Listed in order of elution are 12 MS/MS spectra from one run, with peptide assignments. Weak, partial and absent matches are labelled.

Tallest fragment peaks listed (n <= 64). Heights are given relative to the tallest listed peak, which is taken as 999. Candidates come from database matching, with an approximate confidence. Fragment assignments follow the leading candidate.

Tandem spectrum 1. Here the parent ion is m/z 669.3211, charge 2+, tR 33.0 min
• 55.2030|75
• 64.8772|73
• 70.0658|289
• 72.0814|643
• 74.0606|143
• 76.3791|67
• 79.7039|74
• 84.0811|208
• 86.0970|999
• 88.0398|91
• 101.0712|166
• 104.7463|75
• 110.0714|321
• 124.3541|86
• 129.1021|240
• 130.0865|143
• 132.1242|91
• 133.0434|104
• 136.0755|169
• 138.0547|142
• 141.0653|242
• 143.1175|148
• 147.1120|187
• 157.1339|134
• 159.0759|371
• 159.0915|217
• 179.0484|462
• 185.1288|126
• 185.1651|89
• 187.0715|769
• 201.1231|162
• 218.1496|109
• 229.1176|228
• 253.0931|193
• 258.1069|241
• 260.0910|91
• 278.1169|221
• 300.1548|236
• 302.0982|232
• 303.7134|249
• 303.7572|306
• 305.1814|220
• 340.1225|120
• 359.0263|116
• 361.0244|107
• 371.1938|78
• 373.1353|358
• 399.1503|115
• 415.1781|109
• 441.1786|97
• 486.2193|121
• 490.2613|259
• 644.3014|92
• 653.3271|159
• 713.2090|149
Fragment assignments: 147.1120 [y1 +K], 218.1496 [y2 +A], 305.1814 [y3 +S], 490.2613 [y5 +GQ], 653.3271 [y6 +Y], 187.0715 [b2 +AD], 258.1069 [b3 +A], 373.1353 [b4 +D], 486.2193 [b5 +L], 129.1021 [y1-H2O], 130.0865 [y1-NH3], 201.1231 [y2-NH3], 159.0759 [a2], 300.1548 [internal ADL], 302.0982 [internal DAD], 371.1938 [internal ADLA], 84.0811 [imm(K-NH3)], 86.0970 [imm(L/I)], 88.0398 [imm(D)], 101.0712 [imm(Q)], 136.0755 [imm(Y)]
Shortlist:
1. ADADLAQYGQSAK: almost certain
Formula: C56H88N16O22 | Matched intensity: 49% | Cleavages seen: 9 of 12 | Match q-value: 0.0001 | Source protein: Exopolysaccharide export protein/domain GumC/Wzc1 (GumC) (R53137_KAKDMLNK_00104, A0ABN9YNG7)

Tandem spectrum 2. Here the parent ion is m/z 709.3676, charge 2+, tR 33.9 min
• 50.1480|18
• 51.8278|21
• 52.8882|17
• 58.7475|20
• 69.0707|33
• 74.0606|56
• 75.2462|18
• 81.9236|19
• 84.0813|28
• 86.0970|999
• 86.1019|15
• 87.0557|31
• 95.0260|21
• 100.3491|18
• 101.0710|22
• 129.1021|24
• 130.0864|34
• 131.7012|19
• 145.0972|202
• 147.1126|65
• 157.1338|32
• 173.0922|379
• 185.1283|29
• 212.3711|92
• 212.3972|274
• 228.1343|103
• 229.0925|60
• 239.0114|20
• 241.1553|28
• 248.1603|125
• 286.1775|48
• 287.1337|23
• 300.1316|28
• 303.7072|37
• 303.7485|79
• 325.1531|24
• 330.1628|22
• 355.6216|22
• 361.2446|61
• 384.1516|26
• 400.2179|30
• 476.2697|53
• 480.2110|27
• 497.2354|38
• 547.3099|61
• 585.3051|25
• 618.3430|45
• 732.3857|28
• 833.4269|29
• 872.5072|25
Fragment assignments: 147.1126 [y1 +K], 248.1603 [y2 +T], 361.2446 [y3 +I], 476.2697 [y4 +D], 547.3099 [y5 +A], 129.1021 [y1-H2O], 130.0864 [y1-NH3], 287.1337 [internal ATN], 330.1628 [internal DIT], 74.0606 [imm(T)], 84.0813 [imm(K-NH3)], 86.0970 [imm(L/I)], 87.0557 [imm(N)], 101.0710 [imm(Q)]
Shortlist:
1. AAINSATNQADITK: highly likely
Formula: C58H100N18O23 | Matched intensity: 45% | Cleavages seen: 5 of 13 | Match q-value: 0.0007 | Source protein: Exopolysaccharide export protein/domain GumC/Wzc1 (GumC) (R53137_KAKDMLNK_00104, A0ABN9YNG7)

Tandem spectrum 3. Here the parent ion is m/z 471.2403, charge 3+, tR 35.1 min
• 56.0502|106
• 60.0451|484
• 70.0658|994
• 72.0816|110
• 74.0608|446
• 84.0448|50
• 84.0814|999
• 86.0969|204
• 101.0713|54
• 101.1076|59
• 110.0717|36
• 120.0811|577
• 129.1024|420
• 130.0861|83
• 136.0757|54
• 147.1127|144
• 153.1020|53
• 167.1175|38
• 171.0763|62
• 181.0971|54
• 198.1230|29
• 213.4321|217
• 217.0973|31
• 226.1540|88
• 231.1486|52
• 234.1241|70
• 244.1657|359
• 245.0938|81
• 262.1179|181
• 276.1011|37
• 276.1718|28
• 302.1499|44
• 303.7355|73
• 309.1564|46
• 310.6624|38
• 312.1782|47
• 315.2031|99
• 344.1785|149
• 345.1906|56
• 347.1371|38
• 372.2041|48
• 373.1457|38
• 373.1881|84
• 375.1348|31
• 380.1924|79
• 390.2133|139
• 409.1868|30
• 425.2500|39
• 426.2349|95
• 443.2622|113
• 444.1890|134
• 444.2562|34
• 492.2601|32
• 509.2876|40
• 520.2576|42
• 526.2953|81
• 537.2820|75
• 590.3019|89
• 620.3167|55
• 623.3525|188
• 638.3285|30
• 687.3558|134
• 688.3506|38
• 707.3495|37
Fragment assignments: 147.1127 [y1 +K], 74.0608 [y1^2+], 244.1657 [y2 +P], 315.2031 [y3 +A], 443.2622 [y4 +Q], 590.3019 [y5 +M[Oxidation]], 687.3558 [y6 +P], 344.1785 [y6^2+], 276.1718 [b2 +KF], 390.2133 [b3 +N], 537.2820 [b4 +F], 638.3285 [b5 +T], 129.1024 [y1-H2O], 130.0861 [y1-NH3], 226.1540 [y2-H2O], 425.2500 [y4-H2O], 426.2349 [y4-NH3], 526.2953 [y5-CH4SO], 623.3525 [y6-CH4SO], 312.1782 [y6-CH4SO^2+], 372.2041 [b3-H2O], 373.1881 [b3-NH3], 520.2576 [b4-NH3], 620.3167 [b5-H2O], 310.6624 [b5-H2O^2+], 707.3495 [b6-H2O], 101.1076 [a1], 509.2876 [a4], 234.1241 [internal FN-CO], 245.0938 [internal PM[Oxidation]], 262.1179 [internal FN], 276.1011 [internal M[Oxidation]Q], 347.1371 [internal M[Oxidation]QA], 409.1868 [internal FNF], 444.1890 [internal PM[Oxidation]QA], 60.0451 [imm(S)], 70.0658 [imm(P)], 84.0448 [imm(Q-NH3)], 84.0814 [imm(K-NH3)], 101.0713 [imm(Q)], 120.0811 [imm(F)]
Shortlist:
1. KFNFTSPM[Oxidation]QAPK: almost certain
Formula: C64H98N16O18S | Matched intensity: 82% | Cleavages seen: 10 of 11 | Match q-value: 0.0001 | Source protein: Large ribosomal subunit protein uL5 (rplE, A0A3F3HBK9)

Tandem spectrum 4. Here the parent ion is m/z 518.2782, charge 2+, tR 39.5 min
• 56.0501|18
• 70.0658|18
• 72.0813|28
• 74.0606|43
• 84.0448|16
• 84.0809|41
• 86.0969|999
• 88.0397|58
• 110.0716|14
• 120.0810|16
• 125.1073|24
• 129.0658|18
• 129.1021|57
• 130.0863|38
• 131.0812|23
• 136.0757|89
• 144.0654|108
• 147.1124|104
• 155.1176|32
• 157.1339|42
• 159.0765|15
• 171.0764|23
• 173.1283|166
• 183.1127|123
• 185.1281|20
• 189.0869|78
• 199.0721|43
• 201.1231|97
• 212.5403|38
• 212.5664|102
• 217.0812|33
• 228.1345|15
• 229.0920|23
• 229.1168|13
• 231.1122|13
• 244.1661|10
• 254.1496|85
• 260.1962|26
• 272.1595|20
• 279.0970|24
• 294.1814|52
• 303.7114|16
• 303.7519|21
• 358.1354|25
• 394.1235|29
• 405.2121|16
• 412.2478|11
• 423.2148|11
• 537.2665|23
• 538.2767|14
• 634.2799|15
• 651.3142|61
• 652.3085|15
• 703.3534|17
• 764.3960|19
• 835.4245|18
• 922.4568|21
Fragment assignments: 147.1124 [y1 +K], 244.1661 [y2 +P], 835.4245 [y7], 922.4568 [y8 +S], 201.1231 [b2 +LS], 129.1021 [y1-H2O], 130.0863 [y1-NH3], 183.1127 [b2-H2O], 173.1283 [a2], 70.0658 [imm(P)], 84.0809 [imm(K-NH3)], 86.0969 [imm(L/I)], 88.0397 [imm(D)], 136.0757 [imm(Y)]
Shortlist:
1. LSKYANDPK: more likely than not

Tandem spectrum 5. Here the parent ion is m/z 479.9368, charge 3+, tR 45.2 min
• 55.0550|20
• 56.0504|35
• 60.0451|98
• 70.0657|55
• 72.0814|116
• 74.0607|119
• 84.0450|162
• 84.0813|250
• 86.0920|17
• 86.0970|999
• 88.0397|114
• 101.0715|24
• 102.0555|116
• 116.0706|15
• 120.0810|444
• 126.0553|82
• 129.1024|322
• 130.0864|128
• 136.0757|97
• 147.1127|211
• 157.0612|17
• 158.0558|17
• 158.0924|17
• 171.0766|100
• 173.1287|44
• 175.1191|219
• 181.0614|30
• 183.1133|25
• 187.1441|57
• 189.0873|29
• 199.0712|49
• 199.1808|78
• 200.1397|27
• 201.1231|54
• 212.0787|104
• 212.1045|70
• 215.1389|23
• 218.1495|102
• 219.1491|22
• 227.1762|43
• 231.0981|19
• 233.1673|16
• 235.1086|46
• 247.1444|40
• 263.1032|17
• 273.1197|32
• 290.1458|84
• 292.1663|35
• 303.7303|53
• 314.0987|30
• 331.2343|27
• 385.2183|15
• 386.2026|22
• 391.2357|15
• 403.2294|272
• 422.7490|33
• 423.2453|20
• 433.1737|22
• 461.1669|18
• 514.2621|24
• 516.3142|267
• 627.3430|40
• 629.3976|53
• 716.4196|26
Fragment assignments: 175.1191 [y1 +R], 290.1458 [y2 +D], 403.2294 [y3 +L], 516.3142 [y4 +L], 629.3976 [y5 +L], 292.1663 [b2 +YK], 391.2357 [b3 +V], 158.0924 [y1-NH3], 273.1197 [y2-NH3], 385.2183 [y3-H2O], 386.2026 [y3-NH3], 60.0451 [imm(S)], 72.0814 [imm(V)], 74.0607 [imm(T)], 84.0450 [imm(E-H2O)], 84.0813 [imm(K-NH3)], 86.0970 [imm(L/I)], 88.0397 [imm(D)], 102.0555 [imm(E)], 136.0757 [imm(Y)]
Shortlist:
1. YKVTETSLLLDR: almost certain
Formula: C64H108N16O21 | Matched intensity: 54% | Cleavages seen: 7 of 11 | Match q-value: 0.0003 | Source protein: DNA-directed RNA polymerase subunit beta' (rpoC, A0A3F3H2A3)

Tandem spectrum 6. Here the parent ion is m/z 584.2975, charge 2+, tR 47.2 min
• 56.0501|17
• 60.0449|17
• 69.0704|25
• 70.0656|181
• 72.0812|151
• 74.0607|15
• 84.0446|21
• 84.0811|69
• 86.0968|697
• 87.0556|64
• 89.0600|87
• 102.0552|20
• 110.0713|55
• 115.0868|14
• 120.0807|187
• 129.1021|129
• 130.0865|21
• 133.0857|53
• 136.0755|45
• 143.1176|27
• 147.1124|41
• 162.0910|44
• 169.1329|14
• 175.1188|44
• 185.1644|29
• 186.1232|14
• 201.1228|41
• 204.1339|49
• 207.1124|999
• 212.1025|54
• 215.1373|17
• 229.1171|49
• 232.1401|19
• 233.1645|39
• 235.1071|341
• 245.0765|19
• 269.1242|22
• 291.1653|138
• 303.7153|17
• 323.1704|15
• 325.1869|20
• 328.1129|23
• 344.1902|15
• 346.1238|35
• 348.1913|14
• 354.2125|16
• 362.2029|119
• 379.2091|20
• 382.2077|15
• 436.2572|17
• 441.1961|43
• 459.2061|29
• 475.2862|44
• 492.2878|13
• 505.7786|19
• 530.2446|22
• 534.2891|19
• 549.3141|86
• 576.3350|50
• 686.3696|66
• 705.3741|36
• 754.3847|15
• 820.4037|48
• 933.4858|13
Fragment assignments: 147.1124 [y1 +K], 204.1339 [y2 +G], 291.1653 [y3 +S], 362.2029 [y4 +A], 475.2862 [y5 +L], 576.3350 [y6 +T], 705.3741 [y7 +E], 820.4037 [y8 +D], 933.4858 [y9 +I], 235.1071 [b2 +SF], 348.1913 [b3 +I], 129.1021 [y1-H2O], 130.0865 [y1-NH3], 186.1232 [y2-H2O], 344.1902 [y4-H2O], 60.0449 [a1], 207.1124 [a2], 201.1228 [internal ID-CO], 215.1373 [internal TL], 229.1171 [internal ID], 245.0765 [internal DE], 328.1129 [internal DET-H2O], 346.1238 [internal DET], 459.2061 [internal IDET], 74.0607 [imm(T)], 84.0446 [imm(E-H2O)], 84.0811 [imm(K-NH3)], 86.0968 [imm(L/I)], 102.0552 [imm(E)], 120.0807 [imm(F)]
Shortlist:
1. SFIDETLASGK: almost certain
Formula: C51H82N12O19 | Matched intensity: 70% | Cleavages seen: 9 of 10 | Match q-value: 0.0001 | Source protein: Guanylate kinase (gmk, A0ABN9YTQ3)

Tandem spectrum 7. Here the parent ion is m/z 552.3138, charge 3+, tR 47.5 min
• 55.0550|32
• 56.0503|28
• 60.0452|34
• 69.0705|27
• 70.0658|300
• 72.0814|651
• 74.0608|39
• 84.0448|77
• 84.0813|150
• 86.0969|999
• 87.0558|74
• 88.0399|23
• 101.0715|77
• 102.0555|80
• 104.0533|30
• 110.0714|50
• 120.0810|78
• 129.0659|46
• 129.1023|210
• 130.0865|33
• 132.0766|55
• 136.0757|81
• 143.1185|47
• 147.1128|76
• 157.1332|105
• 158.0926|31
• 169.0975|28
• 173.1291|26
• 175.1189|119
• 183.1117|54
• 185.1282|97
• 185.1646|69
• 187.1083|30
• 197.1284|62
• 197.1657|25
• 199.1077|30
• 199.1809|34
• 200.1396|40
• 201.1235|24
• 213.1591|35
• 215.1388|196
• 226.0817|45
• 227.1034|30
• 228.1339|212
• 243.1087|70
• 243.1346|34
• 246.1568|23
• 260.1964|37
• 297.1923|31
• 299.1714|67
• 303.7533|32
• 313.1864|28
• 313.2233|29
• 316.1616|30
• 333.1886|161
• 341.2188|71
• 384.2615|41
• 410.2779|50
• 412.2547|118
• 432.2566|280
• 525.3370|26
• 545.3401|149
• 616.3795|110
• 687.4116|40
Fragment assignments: 175.1189 [y1 +R], 246.1568 [y2 +A], 333.1886 [y3 +S], 432.2566 [y4 +V], 545.3401 [y5 +L], 616.3795 [y6 +A], 687.4116 [y7 +A], 129.0659 [b2 +AG], 228.1339 [b3 +V], 341.2188 [b4 +I], 412.2547 [b5 +A], 525.3370 [b6 +I], 158.0926 [y1-NH3], 316.1616 [y3-NH3], 101.0715 [a2], 200.1396 [a3], 313.2233 [a4], 384.2615 [a5], 157.1332 [internal IA-CO], 169.0975 [internal VS-H2O], 185.1282 [internal IA], 185.1646 [internal VI-CO], 187.1083 [internal VS], 213.1591 [internal VI], 243.1087 [internal NQ], 299.1714 [internal AIN], 60.0452 [imm(S)], 72.0814 [imm(V)], 84.0448 [imm(Q-NH3)], 86.0969 [imm(L/I)], 87.0558 [imm(N)]
Shortlist:
1. AGVIAINQSNAALVSAR: almost certain
Formula: C70H123N23O23 | Matched intensity: 65% | Cleavages seen: 12 of 16 | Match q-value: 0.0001 | Source protein: Exopolysaccharide export protein/domain GumC/Wzc1 (GumC) (R53137_KAKDMLNK_00104, A0ABN9YNG7)

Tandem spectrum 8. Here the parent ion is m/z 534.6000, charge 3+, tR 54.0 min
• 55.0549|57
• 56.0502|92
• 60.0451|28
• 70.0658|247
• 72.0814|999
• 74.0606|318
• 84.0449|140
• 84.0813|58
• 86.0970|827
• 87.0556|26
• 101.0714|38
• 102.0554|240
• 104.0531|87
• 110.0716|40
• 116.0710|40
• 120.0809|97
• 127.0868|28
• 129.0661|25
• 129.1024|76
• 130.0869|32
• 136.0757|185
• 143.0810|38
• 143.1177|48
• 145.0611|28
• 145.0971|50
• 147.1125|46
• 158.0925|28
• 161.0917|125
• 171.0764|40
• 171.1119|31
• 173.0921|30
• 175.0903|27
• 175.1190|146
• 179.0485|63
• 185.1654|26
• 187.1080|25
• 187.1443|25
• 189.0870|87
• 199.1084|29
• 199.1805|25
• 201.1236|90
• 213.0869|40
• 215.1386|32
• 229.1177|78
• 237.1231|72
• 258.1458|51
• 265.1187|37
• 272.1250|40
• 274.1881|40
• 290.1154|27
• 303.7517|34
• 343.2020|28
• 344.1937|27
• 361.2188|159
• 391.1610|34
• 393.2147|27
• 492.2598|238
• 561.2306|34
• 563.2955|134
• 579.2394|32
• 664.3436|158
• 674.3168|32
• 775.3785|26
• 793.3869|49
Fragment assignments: 175.1190 [y1 +R], 274.1881 [y2 +V], 361.2188 [y3 +S], 492.2598 [y4 +M], 563.2955 [y5 +A], 664.3436 [y6 +T], 793.3869 [y7 +E], 189.0870 [b2 +TS], 158.0925 [y1-NH3], 344.1937 [y3-NH3], 775.3785 [y7-H2O], 171.0764 [b2-H2O], 272.1250 [b3-H2O], 579.2394 [b6-H2O], 74.0606 [a1], 161.0917 [a2], 143.1177 [internal GI-CO], 145.0611 [internal SG], 145.0971 [internal TA-CO], 171.1119 [internal GI], 173.0921 [internal TA], 187.1080 [internal SV], 201.1236 [internal VE-CO], 229.1177 [internal VE], 237.1231 [internal TY-CO], 258.1458 [internal SGI], 265.1187 [internal TY], 290.1154 [internal AMS], 60.0451 [imm(S)], 72.0814 [imm(V)], 84.0449 [imm(E-H2O)], 86.0970 [imm(L/I)], 102.0554 [imm(E)], 104.0531 [imm(M)], 136.0757 [imm(Y)]
Shortlist:
1. TSTYSGIVETAMSVR: almost certain
Formula: C67H112N18O25S | Matched intensity: 77% | Cleavages seen: 8 of 14 | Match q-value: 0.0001

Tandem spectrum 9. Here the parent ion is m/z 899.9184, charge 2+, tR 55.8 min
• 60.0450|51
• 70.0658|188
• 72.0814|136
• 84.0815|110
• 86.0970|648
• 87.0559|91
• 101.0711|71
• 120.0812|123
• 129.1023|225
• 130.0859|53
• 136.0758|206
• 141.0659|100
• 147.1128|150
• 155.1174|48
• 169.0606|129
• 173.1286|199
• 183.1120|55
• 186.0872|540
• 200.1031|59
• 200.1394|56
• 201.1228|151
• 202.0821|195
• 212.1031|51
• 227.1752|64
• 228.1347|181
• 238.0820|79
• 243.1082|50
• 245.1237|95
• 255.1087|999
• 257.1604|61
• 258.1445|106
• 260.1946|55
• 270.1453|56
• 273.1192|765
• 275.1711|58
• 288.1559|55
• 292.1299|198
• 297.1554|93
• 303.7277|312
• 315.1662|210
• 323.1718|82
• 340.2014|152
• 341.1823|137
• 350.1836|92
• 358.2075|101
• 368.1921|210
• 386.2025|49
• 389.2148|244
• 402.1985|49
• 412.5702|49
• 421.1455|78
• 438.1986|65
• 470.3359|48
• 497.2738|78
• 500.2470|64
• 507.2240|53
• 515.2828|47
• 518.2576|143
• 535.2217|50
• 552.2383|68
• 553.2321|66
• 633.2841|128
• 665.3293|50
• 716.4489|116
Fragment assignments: 147.1128 [y1 +K], 275.1711 [y2 +Q], 389.2148 [y3 +N], 518.2576 [y4 +E], 633.2841 [y5 +D], 186.0872 [b2 +AN], 273.1192 [b3 +S], 386.2025 [b4 +I], 129.1023 [y1-H2O], 130.0859 [y1-NH3], 257.1604 [y2-H2O], 258.1445 [y2-NH3], 500.2470 [y4-H2O], 169.0606 [b2-NH3], 255.1087 [b3-H2O], 368.1921 [b4-H2O], 245.1237 [a3], 358.2075 [a4], 173.1286 [internal SI-CO], 183.1120 [internal SI-H2O], 200.1394 [internal NL-CO], 201.1228 [internal SI], 202.0821 [internal NS], 228.1347 [internal NL], 243.1082 [internal NQ], 270.1453 [internal SIS-H2O], 288.1559 [internal SIS], 297.1554 [internal NSI-H2O], 315.1662 [internal NSI], 402.1985 [internal NSIS], 60.0450 [imm(S)], 84.0815 [imm(K-NH3)], 86.0970 [imm(L/I)], 87.0559 [imm(N)], 101.0711 [imm(Q)], 120.0812 [imm(F)]
Shortlist:
1. ANSISNLMSTFDENQK: almost certain
Formula: C74H119N21O29S | Matched intensity: 71% | Cleavages seen: 8 of 15 | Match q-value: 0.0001 | Source protein: Cell shape-determining protein MreC (mreC, A0A3F3H172)

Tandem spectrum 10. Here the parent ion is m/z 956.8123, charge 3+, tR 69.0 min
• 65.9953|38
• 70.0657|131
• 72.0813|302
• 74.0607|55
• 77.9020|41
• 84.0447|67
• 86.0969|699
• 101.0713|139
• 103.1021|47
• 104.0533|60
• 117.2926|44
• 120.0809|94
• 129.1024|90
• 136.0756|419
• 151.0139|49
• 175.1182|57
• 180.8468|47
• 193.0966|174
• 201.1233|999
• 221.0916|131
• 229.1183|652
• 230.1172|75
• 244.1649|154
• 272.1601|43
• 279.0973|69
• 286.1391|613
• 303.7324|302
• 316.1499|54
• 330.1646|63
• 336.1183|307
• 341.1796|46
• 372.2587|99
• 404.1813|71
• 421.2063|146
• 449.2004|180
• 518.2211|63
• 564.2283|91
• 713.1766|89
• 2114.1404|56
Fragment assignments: 74.0607 [y1^2+ +K], 244.1649 [y2 +P], 372.2587 [y3 +K], 229.1183 [b2 +DL], 286.1391 [b3 +G], 449.2004 [b4 +Y], 564.2283 [b5 +D], 129.1024 [y1-H2O], 201.1233 [a2], 421.2063 [a4], 193.0966 [internal GY-CO], 221.0916 [internal GY], 272.1601 [internal GLT], 279.0973 [internal YD], 316.1499 [internal DIS], 330.1646 [internal VTE], 336.1183 [internal GYD], 341.1796 [internal DKP], 70.0657 [imm(P)], 72.0813 [imm(V)], 84.0447 [imm(E-H2O)], 86.0969 [imm(L/I)], 101.0713 [imm(Q)], 104.0533 [imm(M)], 136.0756 [imm(Y)]
Shortlist:
1. DLGYDISTQSGLTVAMTDVTELADKPK: highly likely
Formula: C123H202N30O46S | Matched intensity: 84% | Cleavages seen: 7 of 26 | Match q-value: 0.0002 | Source protein: DNA-directed RNA polymerase subunit beta' (rpoC, A0A3F3H2A3)

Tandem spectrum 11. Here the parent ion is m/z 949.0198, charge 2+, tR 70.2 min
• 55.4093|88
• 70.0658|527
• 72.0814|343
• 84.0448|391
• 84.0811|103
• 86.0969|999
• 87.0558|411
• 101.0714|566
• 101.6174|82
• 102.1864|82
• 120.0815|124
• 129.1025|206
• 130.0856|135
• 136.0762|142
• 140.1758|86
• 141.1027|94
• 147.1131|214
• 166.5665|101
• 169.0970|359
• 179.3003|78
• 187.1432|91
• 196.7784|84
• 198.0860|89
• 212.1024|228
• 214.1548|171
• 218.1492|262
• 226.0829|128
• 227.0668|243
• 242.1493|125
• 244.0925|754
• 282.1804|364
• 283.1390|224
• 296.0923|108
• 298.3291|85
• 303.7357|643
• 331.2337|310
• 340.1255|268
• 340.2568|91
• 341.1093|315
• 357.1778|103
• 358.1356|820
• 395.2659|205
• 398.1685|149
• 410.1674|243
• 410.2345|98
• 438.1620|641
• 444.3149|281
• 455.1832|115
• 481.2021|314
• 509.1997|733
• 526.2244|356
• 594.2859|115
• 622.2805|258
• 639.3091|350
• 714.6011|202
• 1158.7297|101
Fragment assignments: 147.1131 [y1 +K], 218.1492 [y2 +A], 331.2337 [y3 +L], 444.3149 [y4 +I], 244.0925 [b2 +QD], 358.1356 [b3 +N], 455.1832 [b4 +P], 526.2244 [b5 +A], 639.3091 [b6 +I], 129.1025 [y1-H2O], 130.0856 [y1-NH3], 226.0829 [b2-H2O], 227.0668 [b2-NH3], 340.1255 [b3-H2O], 341.1093 [b3-NH3], 438.1620 [b4-NH3], 509.1997 [b5-NH3], 622.2805 [b6-NH3], 101.0714 [a1], 141.1027 [internal PA-CO], 169.0970 [internal PA], 212.1024 [internal NP], 282.1804 [internal PAI], 283.1390 [internal NPA], 340.2568 [internal IIL], 395.2659 [internal PAII], 398.1685 [internal DNPA], 70.0658 [imm(P)], 72.0814 [imm(V)], 84.0448 [imm(Q-NH3)], 84.0811 [imm(K-NH3)], 86.0969 [imm(L/I)], 87.0558 [imm(N)]
Shortlist:
1. QDNPAIILADTSVDILAK: almost certain
Formula: C83H141N21O29 | Matched intensity: 77% | Cleavages seen: 9 of 17 | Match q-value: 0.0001 | Source protein: Phosphatidylethanolamine-binding protein (PEBP) family (PEBP) (FTRO_0080480, A0A3F3H4S0)

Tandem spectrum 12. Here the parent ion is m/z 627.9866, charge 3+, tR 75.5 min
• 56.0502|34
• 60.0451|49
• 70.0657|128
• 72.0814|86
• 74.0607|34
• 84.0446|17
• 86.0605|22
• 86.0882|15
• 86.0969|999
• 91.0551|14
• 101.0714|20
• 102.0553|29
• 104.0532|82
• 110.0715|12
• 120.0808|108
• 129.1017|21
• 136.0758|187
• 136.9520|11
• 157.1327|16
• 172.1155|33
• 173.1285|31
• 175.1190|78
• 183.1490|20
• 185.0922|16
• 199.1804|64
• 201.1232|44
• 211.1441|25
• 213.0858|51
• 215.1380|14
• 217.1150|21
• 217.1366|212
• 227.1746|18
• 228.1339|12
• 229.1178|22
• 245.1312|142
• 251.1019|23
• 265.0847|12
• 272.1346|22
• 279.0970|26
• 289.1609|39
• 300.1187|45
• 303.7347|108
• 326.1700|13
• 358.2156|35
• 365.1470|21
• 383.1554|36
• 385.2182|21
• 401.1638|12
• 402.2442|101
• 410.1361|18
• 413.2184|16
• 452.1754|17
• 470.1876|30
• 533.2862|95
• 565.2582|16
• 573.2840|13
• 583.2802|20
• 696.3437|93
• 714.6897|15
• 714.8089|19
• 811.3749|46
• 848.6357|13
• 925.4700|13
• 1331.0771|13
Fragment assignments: 175.1190 [y1 +R], 289.1609 [y2 +N], 402.2442 [y3 +L], 533.2862 [y4 +M], 696.3437 [y5 +Y], 811.3749 [y6 +D], 245.1312 [b2 +MI], 358.2156 [b3 +L], 272.1346 [y2-NH3], 385.2182 [y3-NH3], 217.1366 [a2], 173.1285 [internal SL-CO], 183.1490 [internal LP-CO], 185.0922 [internal PD-CO], 199.1804 [internal IL-CO], 201.1232 [internal SL], 211.1441 [internal LP], 213.0858 [internal PD], 227.1746 [internal IL], 228.1339 [internal LN], 229.1178 [internal LD], 251.1019 [internal DY-CO], 279.0970 [internal DY], 300.1187 [internal PDS], 326.1700 [internal LPD], 401.1638 [internal PDST], 410.1361 [internal DYM], 60.0451 [imm(S)], 70.0657 [imm(P)], 74.0607 [imm(T)], 86.0969 [imm(L/I)], 104.0532 [imm(M)], 136.0758 [imm(Y)]
Shortlist:
1. MILPDSTSLLDYMLNR: almost certain
Formula: C82H136N20O26S2 | Matched intensity: 77% | Cleavages seen: 8 of 15 | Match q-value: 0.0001

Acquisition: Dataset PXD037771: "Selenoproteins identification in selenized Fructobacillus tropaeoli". Origin (species): Fructobacillus tropaeoli. Recorded for this sample: strain: CRL 2034; material: cell-free extract; medium: MRSf; time: 24 h growth; extract: size-exclusion chromatography selenium peak fraction, trypsin digest. Enzymatic digestion was performed using trypsin. Instrument: Q Exactive HF (fragmentation by HCD).